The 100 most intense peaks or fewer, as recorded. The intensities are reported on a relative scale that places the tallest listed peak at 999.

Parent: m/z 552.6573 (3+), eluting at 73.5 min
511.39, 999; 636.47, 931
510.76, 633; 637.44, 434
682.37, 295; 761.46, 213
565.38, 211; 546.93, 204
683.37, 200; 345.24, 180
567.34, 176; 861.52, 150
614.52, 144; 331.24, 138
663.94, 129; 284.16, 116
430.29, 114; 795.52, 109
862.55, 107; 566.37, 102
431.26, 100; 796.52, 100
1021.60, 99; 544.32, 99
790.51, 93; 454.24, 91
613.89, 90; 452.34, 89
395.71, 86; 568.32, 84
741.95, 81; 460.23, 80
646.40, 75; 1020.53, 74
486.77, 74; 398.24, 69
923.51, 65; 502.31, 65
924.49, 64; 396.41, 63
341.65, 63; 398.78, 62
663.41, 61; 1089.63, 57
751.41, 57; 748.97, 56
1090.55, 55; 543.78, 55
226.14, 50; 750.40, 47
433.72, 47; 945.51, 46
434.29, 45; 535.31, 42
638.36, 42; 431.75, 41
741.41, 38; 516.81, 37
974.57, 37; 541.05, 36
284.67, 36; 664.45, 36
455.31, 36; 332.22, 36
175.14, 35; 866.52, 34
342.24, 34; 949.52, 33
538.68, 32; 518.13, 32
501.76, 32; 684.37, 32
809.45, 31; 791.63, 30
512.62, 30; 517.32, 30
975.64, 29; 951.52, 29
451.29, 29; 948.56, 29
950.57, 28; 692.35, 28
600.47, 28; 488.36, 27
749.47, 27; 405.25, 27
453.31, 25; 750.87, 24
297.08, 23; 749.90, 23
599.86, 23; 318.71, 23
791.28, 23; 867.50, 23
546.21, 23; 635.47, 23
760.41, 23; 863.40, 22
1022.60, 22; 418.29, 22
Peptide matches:
#1 [TMTpro]-FLAPGAIDHVGVR 99%
Modified residues: a TMTpro tag on the N-terminus
Calculated mass: 1654.9480 Da
Matched intensity: 46%
Cleavages seen: 11 of 12
Fragment matches: 175.14 = y1, 331.24 = y3, 395.71 = b5(2+), 398.24 = y7(2+), 430.29 = y4, 433.72 = y8(2+), 452.34 = b1, 510.76 = y10(2+), 565.38 = b2, 566.37 = b2 M+1, 567.34 = y5, 568.32 = y5 M+1, 613.89 = b9(2+), 636.47 = b3, 637.44 = b3 M+1, 663.41 = b10(2+), 682.37 = y6, 741.41 = b12(2+), 790.51 = b5, 795.52 = y7, 861.52 = b6, 866.52 = y8, 867.50 = y8 M+1, 923.51 = y9, 974.57 = b7, 1020.53 = y10, 1089.63 = b8

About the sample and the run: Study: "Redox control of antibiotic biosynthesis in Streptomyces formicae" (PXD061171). Material from Streptomyces formicae was analysed. Sample details: material: whole-cell biomass; medium: SFM agar; time: 5 days growth. The protease here was trypsin. The mass spectrometer used was Orbitrap Eclipse, with CID as the fragmentation method. Fragment masses are of low resolution, good to about 0.5 m/z.